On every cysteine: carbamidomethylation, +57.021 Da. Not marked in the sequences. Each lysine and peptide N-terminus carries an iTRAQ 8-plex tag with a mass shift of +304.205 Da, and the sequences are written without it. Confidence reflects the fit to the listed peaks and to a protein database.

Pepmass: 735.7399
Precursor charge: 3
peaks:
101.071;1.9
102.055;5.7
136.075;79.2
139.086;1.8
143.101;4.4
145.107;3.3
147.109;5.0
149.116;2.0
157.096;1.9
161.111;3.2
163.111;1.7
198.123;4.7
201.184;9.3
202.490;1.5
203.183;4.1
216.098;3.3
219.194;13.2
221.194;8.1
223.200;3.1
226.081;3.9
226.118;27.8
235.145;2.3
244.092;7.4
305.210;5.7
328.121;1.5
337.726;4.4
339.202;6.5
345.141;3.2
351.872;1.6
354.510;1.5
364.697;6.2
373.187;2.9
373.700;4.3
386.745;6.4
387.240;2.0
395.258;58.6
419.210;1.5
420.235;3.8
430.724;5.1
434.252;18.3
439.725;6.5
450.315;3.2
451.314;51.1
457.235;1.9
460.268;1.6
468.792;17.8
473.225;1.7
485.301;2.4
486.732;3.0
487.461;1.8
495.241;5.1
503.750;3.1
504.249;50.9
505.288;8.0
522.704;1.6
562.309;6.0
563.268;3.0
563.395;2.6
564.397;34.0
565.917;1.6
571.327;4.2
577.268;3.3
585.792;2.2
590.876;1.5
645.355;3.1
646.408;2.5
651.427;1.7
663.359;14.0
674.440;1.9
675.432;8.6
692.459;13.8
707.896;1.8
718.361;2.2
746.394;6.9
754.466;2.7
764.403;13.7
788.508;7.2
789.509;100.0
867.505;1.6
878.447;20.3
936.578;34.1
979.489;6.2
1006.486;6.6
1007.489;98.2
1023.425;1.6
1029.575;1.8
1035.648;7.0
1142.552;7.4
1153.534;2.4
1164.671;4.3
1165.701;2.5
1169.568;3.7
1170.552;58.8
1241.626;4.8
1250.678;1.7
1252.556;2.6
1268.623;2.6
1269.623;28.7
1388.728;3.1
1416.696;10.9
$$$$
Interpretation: EAGTTNEYVFPQIK (99%)
Modifications: only the fixed ones
Error: +1.8 ppm
Matched intensity: 76%
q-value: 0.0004
Annotated peaks:
ion	m/z
immonium Q	101.071
immonium E	102.055
immonium Y	136.075
int. PQ-CO	198.123
int. TN	216.098
int. NE-H2O	226.081
int. PQ	226.118
int. NE	244.092
intact tag	305.210
int. PQI	339.202
int. TNE	345.141
int. FPQ	373.187
y4-NH3^2	386.745
y4^2	395.258
b1	434.252
y1	451.314
y5^2	468.792
b2	505.288
b3	562.309
y2	564.397
b4-H2O	645.355
b4	663.359
y3-NH3	675.432
y3	692.459
b5-H2O	746.394
b5	764.403
y4	789.509
b6	878.447
y5	936.578
a7	979.489
b7	1007.489
y6	1035.648
a8	1142.552
b8-NH3	1153.534
b8	1170.552
a9	1241.626
b9	1269.623
b10	1416.696

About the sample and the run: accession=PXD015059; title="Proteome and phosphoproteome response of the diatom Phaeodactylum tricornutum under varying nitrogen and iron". The sample was obtained from Phaeodactylum tricornutum. Sample details: material: cells. Digestion: trypsin. Instrument of acquisition: LTQ Orbitrap Velos.